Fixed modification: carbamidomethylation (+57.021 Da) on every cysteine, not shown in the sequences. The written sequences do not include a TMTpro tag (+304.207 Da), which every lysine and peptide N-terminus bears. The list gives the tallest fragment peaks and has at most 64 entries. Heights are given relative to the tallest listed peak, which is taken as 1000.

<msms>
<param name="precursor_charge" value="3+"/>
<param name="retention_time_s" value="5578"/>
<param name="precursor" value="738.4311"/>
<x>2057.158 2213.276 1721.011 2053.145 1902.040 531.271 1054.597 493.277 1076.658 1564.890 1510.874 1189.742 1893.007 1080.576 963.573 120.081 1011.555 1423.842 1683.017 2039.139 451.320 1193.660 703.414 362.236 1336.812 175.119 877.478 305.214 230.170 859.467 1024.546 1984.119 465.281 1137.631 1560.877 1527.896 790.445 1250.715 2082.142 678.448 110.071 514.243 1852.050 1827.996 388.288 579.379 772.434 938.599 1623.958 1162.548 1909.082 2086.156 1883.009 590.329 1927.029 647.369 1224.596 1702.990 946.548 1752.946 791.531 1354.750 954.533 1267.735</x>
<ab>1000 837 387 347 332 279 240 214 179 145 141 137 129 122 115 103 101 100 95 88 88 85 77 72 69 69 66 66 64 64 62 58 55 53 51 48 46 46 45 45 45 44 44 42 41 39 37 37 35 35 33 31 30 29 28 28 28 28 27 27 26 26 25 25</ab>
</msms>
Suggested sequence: GMPLSSFILKPMQR
Est. probability: 60%
Other candidates: GMPLSSFLLKPMQR (40%)
Observed mass: 2212.271 Da
Assignments (first sequence):
precursor	2213.276
y12	1721.011
y4	531.271
b2	493.277
y6	1076.658
y10	1510.874
y7	1189.742
y5	963.573
imm(F)	120.081
y9	1423.842
b10	1683.017
b4	703.414
b1	362.236
y8	1336.812
y1	175.119
b6	877.478
tag ion	305.214
b6-H2O	859.467
b7	1024.546
a2	465.281
b8	1137.631
b5	790.445
b9	1250.715
y4-NH3	514.243
y13	1852.050
b5-H2O	772.434
y11	1623.958
b3	590.329
y12-H2O	1702.990
y5-NH3	946.548

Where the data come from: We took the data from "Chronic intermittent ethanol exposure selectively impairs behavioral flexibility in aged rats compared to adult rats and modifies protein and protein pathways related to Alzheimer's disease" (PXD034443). The sample was prepared from Rattus norvegicus. Sample conditions: material: hippocampus; time: young adult (8 weeks old at start); tmt mix: ethanol gavage and water gavage rats; fraction: 7. Enzyme used for proteolysis: trypsin. Measured on Q Exactive HF.